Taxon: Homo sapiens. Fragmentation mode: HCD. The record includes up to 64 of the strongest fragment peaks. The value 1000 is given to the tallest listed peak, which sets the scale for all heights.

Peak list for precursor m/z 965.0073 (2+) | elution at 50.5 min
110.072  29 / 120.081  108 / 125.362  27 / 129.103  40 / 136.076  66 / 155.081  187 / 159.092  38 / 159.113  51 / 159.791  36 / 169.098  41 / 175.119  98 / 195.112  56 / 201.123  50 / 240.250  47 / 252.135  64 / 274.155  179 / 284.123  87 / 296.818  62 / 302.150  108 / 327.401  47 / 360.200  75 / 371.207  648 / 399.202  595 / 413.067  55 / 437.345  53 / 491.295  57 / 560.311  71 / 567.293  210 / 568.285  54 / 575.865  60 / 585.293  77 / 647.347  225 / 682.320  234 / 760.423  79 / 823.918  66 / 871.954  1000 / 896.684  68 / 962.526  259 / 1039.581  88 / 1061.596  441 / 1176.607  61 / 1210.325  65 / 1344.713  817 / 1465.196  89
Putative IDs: {"SVPPGFPAN(deam)VTTLSLSANR": "secure, 99%"}
PTMs: deamidation on N9 | Elemental formula: C85H137N23O28 | Precursor error: -0.2 ppm | Matched intensity: 68% | Backbone bonds with an ion: 10 of 18 | Protein match: Immunoglobulin superfamily containing leucine-rich repeat protein (ISLR, O14498) | Residues: 43-61 | Observed mass: 1928.000 Da | Order not shown by the fragments: S1-V2, P3-F6, P7-A8, L15-S16, A17-N18
Ions assigned:
120.081: immonium F
155.081: int PG
159.113: a2
169.098: b2-H2O
175.119: y1
195.112: int PP
201.123: int VT
252.135: int PPG
284.123: int PAN(deam)
302.150: int PGF
360.200: y3
399.202: int PPGF
560.311: y5
567.293: b6-H2O
647.347: y6
760.423: y7
871.954: y17²⁺
962.526: y9
1061.596: y10
1176.607: y11
1344.713: y13